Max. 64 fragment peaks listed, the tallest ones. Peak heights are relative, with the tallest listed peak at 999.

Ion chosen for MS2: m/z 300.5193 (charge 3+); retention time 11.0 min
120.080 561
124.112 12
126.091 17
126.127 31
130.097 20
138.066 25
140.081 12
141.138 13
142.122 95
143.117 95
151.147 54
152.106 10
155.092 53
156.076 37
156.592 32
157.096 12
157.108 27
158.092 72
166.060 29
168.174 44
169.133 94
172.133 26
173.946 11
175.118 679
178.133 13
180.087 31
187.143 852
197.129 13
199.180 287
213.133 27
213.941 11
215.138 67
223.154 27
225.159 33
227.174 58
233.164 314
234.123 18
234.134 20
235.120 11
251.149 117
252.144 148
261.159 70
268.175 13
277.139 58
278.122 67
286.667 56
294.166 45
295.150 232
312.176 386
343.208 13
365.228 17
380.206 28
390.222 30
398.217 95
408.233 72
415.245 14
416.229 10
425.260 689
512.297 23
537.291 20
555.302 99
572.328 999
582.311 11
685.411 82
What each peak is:
* 175.118 = y1+ +R
* 312.176 = y2+ +H
* 156.592 = y2++
* 425.260 = y3+ +L
* 213.133 = y3++
* 572.328 = y4+ +F
* 286.667 = y4++
* 685.411 = y5+ +I
* 343.208 = y5++
* 215.138 = b2+ +TL
* 157.108 = y1-H2O+
* 158.092 = y1-NH3+
* 294.166 = y2-H2O+
* 295.150 = y2-NH3+
* 408.233 = y3-NH3+
* 555.302 = y4-NH3+
* 197.129 = b2-H2O+
* 187.143 = a2+
* 199.180 = internal LI-CO
* 223.154 = internal LH-CO
* 227.174 = internal LI
* 233.164 = internal IF-CO
* 251.149 = internal LH
* 261.159 = internal IF
* 398.217 = internal FLH
* 120.080 = F immonium
* 157.096 = y2++ iso1
Top candidate: TLIFLHR (confidence 98%)
Calculated mass: 898.5389 Da; Error: -3.1 ppm; Share of listed intensity explained: 83%; Bond coverage: 5 of 6; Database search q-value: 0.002; Specificity: one end was not made by the enzyme

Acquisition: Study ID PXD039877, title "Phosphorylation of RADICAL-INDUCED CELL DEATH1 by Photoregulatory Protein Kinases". Taxonomy: Arabidopsis thaliana. Sample conditions: material: recombinant GST-RCD1 protein; treatment: in vitro kinase assay with GST-PPK1; extract: TiO2 phosphopeptide enrichment. The enzyme used for digestion was trypsin. For these measurements the instrument was Q Exactive HF and fragmentation was done by HCD.